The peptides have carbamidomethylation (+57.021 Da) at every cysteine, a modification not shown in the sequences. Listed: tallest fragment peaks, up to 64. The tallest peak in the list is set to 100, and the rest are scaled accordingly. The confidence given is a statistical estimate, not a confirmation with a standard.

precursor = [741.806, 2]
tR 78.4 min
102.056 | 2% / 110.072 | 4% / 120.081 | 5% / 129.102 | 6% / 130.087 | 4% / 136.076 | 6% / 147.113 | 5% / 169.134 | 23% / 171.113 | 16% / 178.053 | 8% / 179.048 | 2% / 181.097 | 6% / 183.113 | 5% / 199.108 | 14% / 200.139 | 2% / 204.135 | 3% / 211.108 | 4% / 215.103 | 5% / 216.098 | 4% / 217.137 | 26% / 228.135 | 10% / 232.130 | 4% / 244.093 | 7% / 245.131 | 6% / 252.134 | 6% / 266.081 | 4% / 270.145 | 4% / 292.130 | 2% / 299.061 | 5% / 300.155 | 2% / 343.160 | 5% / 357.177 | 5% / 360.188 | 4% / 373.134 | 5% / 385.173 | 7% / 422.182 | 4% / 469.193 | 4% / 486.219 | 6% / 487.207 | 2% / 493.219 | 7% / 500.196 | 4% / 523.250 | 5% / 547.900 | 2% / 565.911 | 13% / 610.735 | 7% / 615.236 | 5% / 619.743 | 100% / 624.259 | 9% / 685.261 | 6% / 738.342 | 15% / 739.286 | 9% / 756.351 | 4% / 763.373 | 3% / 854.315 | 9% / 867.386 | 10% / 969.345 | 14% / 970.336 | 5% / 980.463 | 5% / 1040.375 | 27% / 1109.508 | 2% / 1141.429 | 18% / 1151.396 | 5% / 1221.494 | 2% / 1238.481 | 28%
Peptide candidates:
1. LMPTADDDMARSC | 0.99
PTMs: only the fixed ones | Molecular formula: C57H95N17O23S3 | Calculated mass: 1481.5949 Da | Bonds covered: 12 of 12 | Taxon: Homo sapiens | Measured neutral mass: 1481.597 Da
Marked peaks:
179.048	y(1)
266.081	y(2)
422.182	y(3)
493.219	y(4)
624.259	y(5)
739.286	y(6)
854.315	y(7)
969.345	y(8)
1040.375	y(9)
1141.429	y(10)
1238.481	y(11)
619.743	y(11)++
685.261	y(12)++
245.131	b(2)
610.735	y(11)-H2O++
217.137	a(2)
171.113	internal-PT-CO
181.097	internal-PT-H2O
199.108	internal-PT
252.134	internal-PTA-H2O
270.145	internal-PTA
385.173	internal-PTAD
500.196	internal-PTADD

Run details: Sampled organism(s): Homo sapiens. The sample: material: colorectal tissue, microdissected cells (FFPE); clinical group: adenoma. Fragmentation was done with HCD.